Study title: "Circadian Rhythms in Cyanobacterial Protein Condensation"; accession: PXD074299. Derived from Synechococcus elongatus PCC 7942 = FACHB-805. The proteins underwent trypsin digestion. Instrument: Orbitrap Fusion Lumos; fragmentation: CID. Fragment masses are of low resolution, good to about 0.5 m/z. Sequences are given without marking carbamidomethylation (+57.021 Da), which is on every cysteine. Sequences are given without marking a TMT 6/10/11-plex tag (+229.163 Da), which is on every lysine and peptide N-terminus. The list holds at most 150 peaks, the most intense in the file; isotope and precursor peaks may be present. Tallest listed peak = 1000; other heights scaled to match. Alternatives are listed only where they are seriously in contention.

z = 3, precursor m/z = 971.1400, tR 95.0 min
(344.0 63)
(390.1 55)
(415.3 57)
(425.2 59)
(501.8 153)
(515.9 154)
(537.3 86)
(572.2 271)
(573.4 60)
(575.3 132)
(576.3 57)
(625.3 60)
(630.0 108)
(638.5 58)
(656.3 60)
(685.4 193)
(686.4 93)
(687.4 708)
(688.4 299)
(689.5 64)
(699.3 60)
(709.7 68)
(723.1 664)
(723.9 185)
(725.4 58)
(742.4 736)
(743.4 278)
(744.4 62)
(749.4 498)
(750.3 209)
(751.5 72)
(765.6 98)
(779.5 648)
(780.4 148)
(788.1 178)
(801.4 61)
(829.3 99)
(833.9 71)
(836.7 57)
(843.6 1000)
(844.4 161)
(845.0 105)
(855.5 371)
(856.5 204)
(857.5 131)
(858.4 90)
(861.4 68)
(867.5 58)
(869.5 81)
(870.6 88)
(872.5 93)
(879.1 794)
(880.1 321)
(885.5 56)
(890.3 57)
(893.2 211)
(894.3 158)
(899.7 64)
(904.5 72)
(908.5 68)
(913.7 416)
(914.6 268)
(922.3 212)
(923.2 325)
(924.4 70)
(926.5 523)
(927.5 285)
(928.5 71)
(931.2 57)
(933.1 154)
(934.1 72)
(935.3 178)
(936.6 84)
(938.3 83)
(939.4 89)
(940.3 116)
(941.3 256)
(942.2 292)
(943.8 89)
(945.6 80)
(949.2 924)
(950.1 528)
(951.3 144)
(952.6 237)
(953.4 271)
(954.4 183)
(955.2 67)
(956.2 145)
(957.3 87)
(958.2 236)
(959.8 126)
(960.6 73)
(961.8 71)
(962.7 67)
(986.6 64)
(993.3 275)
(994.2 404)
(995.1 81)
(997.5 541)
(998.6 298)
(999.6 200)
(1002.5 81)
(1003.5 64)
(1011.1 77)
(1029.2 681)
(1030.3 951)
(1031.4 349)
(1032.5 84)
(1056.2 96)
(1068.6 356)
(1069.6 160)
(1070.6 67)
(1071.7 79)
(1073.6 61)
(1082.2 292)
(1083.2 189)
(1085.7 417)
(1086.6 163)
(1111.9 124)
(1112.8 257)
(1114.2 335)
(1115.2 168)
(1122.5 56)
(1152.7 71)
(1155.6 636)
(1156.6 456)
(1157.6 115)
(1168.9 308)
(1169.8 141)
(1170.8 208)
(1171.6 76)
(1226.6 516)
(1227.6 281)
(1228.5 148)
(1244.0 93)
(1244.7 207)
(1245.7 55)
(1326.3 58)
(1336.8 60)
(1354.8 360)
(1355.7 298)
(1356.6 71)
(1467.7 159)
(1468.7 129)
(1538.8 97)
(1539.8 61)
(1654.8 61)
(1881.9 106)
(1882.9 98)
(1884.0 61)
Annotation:
y3	425.2
y4	572.2
y5	685.4
y6	742.4
y7	855.5
y8	926.5
y9	997.5
y10	1068.6
y11	1155.6
y12	1226.6
y13	1354.8
y14	1467.7
y15	1538.8
y18	1881.9
y18++	941.3
y21++	1082.2
b1	390.1
b2	537.3
b4	749.4
b7	1030.3
b7++	515.9
b9++	630.0
b10++	687.4
b11++	723.1
b12++	779.5
b13++	843.6
b14++	879.1
b15++	922.3
b16++	958.2
b18++	1029.2
b19++	1085.7
b20++	1114.2
b21++	1170.8
b22++	1244.0
y8-H2O	908.5
y17++ or b6	893.2
y4 M+1	573.4
y5 M+1	686.4
y6 M+1	743.4
b4 M+1	750.3
y7 M+1	856.5
y8 M+1	927.5
y9 M+1	998.6
b7 M+1	1031.4
y10 M+1	1069.6
y11 M+1	1156.6
y12 M+1	1227.6
y13 M+1	1355.7
y14 M+1	1468.7
y15 M+1	1539.8
y18 M+1	1882.9
Putative IDs:
* CFPDSGHPMDALQASAAALGLFYSR (almost certain, 99%)
Elemental formula: C126[13C]4H196N33[15N]O38S2; Precursor mass error: -0.5 ppm; Cleavages seen: 18 of 24